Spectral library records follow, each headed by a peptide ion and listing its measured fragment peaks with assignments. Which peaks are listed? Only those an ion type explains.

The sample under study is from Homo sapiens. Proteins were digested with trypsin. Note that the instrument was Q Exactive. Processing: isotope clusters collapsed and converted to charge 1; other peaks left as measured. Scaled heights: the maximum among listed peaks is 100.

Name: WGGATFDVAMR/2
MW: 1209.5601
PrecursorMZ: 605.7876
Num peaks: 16
159.0912 67 immonium W
175.1183 15 y1
244.1087 7 b2
301.1274 14 b3
306.1592 4 y2
344.1718 3 a4
372.1682 2 b4
377.1962 13 y3
476.2655 29 y4
591.2913 30 y5
597.2738 9 precursor-NH3++
738.3582 39 y6
839.4067 44 y7
910.4416 17 y8
967.4592 41 y9
1024.4828 100 y10
Certainty: 99%